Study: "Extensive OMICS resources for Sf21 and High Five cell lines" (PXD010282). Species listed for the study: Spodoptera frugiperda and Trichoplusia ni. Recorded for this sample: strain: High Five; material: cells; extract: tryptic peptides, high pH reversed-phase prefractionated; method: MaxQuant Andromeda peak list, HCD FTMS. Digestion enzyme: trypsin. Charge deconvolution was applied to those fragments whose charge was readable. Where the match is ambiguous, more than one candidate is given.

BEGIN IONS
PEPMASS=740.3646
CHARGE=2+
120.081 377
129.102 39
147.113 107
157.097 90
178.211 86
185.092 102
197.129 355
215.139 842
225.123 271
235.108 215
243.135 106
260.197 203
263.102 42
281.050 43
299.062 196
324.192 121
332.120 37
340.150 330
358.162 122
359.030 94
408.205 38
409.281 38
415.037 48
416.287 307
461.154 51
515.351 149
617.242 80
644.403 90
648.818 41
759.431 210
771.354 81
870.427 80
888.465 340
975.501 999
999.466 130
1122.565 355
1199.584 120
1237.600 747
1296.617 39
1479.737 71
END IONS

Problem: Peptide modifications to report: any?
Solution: No, nothing to report.

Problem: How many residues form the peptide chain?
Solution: 13 residues long.

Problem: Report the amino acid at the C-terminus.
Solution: K (lysine).

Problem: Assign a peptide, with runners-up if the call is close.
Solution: EIDFSEDEVGVLK - high, 99%

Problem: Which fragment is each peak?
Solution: y1+ +K (147.113), y2+ +L (260.197), y4+ +GV (416.287), y5+ +V (515.351), y6+ +E (644.403), y7+ +D (759.431), y8+ +E (888.465), y9+ +S (975.501), y10+ +F (1122.565), y11+ +D (1237.600), b2+ +EI (243.135), b3+ +D (358.162), y1-H2O+ (129.102), b2-H2O+ (225.123), b3-H2O+ (340.150), a2+ (215.139), int. VG (157.097), int. FS (235.108), int. DF (263.102), int. SEDE (461.154), imm. F (120.081)

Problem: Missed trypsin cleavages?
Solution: There are none.

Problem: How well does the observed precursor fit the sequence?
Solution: Against the calculated m/z of 740.3643, the error is +0.4 ppm.

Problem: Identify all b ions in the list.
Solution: b2 and b3.

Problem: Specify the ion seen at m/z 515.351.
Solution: The peak at m/z 515.351 belongs to y5+, i.e. the last 5 residues (VGVLK), charge 1+.